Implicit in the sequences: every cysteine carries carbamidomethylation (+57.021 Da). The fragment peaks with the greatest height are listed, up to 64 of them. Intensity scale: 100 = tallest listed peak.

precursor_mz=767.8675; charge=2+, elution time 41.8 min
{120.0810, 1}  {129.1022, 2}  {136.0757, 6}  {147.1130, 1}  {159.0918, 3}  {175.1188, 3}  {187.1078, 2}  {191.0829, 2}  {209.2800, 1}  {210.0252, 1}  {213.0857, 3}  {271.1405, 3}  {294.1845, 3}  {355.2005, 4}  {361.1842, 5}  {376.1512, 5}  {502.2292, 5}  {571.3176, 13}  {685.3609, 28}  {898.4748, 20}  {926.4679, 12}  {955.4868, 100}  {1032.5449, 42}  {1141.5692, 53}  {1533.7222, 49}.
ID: ETYWGNVNPIGER 99%
Elemental formula: C68H99N19O22; Error: -0.5 ppm; Share of listed intensity explained: 66%; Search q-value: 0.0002; Neutral mass: 1533.720 Da; Order taken from the database: E1-Y3, N6-V7, P9-I10, G11-E12
Annotation: 175.1188 is y1, 361.1842 is y3, 571.3176 is y5, 685.3609 is y6, 898.4748 is y8, 955.4868 is y9, 1141.5692 is y10, 213.0857 is b2-H2O, 376.1512 is b3-H2O, 271.1405 is int(GNV), 136.0757 is imm Y, 159.0918 is imm W

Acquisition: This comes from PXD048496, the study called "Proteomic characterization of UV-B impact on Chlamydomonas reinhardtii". In terms of species, the sample is from Chlamydomonas reinhardtii. Recorded for this sample: material: cells, membrane-enriched pellet; treatment: UV-B; time: 16 h; medium: High Salt Medium. The digesting enzyme was trypsin. Instrument: Q Exactive HF.